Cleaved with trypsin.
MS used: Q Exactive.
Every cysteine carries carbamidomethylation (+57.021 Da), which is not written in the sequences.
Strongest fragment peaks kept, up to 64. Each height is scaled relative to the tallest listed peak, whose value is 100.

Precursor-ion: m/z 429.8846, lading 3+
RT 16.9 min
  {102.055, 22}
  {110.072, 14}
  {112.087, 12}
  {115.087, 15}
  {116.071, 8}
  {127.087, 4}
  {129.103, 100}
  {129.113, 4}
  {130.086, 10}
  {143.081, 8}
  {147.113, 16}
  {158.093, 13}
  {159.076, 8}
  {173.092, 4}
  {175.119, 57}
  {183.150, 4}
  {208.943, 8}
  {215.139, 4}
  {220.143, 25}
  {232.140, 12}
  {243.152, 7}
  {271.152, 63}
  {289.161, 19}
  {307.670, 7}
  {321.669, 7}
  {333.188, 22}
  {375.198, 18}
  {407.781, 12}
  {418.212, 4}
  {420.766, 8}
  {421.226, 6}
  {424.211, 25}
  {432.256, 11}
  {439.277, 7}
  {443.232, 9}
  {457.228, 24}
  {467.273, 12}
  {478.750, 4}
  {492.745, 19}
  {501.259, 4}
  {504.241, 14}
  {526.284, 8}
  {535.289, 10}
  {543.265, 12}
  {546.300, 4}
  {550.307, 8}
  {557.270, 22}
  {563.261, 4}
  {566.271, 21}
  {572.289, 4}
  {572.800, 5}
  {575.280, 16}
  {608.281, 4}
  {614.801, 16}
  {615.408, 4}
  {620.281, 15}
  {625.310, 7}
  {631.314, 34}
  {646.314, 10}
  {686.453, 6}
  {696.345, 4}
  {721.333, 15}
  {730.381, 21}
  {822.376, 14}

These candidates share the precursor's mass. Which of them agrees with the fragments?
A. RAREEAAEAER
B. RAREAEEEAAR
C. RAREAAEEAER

Answer: A (RAREEAAEAER). b and y ions that find a matching peak: 10 for A, 4 for B and 7 for C.

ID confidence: near certain, 99%
What each peak is:
102.055,Imm-E
112.087,Imm-R-NH3
129.113,a1
158.093,y1-NH3
175.119,y1
321.669,b5^2
375.198,y3
424.211,parent-NH3^3
457.228,b8^2
492.745,b9^2
504.241,y4
557.270,b10^2
566.271,y10^2
575.280,y5
625.310,b5-NH3
646.314,y6
696.345,b6-NH3